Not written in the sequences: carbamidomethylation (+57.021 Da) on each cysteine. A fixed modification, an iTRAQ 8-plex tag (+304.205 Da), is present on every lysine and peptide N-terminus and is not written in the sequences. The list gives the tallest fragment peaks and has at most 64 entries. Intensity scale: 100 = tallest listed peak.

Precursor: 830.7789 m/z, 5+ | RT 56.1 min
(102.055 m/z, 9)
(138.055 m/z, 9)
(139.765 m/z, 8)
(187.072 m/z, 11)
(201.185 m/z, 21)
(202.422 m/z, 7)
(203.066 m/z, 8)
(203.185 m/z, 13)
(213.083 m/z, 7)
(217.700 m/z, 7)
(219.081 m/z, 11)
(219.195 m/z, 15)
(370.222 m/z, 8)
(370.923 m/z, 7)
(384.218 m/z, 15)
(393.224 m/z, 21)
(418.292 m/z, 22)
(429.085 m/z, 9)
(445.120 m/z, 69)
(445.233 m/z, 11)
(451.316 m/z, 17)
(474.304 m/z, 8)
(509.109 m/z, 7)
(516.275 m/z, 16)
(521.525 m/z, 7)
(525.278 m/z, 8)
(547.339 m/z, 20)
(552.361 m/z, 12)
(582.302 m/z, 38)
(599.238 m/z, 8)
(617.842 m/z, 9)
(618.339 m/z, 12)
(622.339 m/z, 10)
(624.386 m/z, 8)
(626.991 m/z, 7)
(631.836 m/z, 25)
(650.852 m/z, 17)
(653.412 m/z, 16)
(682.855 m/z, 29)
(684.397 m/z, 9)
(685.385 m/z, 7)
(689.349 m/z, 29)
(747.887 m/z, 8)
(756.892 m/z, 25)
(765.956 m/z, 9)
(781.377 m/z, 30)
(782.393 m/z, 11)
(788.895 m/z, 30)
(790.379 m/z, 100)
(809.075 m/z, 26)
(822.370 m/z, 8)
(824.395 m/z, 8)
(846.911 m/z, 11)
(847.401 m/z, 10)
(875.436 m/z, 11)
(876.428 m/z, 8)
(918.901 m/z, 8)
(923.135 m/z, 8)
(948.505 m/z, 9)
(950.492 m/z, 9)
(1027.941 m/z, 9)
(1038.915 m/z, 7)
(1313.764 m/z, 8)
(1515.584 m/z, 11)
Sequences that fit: {"IEHTYTGGVDSDLGEAM(+15.99)SDCDPDGPLM(+15.99)CHTTK": 0.99}
Modified residues: oxidation on M17 and oxidation on M27
Theoretical neutral mass: 4148.8533 Da
Share of listed intensity explained: 59%
Cleavages seen: 18 of 31
From protein: 116 kDa U5 small nuclear ribonucleoprotein component (Eftud2, F1LM66)
Location: 446-477
Precursor neutral mass: 4148.858 Da
Order not shown by the fragments: S11-D12, E15-D21, P22-D23, G24-M27, C28-H29
Peak annotations:
451.316	y1
552.361	y2
653.412	y3
950.492	y5
682.855	y9++
788.895	y11++
418.292	b1
547.339	b2
684.397	b3
393.224	b4++
948.505	b5
525.278	b6++
582.302	b8++
631.836	b9++
689.349	b10++
790.379	b12++
846.911	b13++
875.436	b14++
650.852	y9-CH4SO++
756.892	y11-CH4SO++
384.218	b4-H2O++
516.275	b6-H2O++
781.377	b12-H2O++
187.072	GE internal
203.066	DS internal
213.083	DP internal
219.081	AM(+15.99) internal
102.055	Imm-E
847.401	b13++ iso1

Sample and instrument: The sample originates from Rattus rattus. Proteins digested, iTRAQ 8-plex labelled, pooled, fractionated by liquid chromatography (fractions each run separately), analysed by LC-MS/MS on LTQ Orbitrap Velos. Enzyme used for proteolysis: trypsin. Mass spectrometer: LTQ Orbitrap Velos. Fragmentation method: HCD.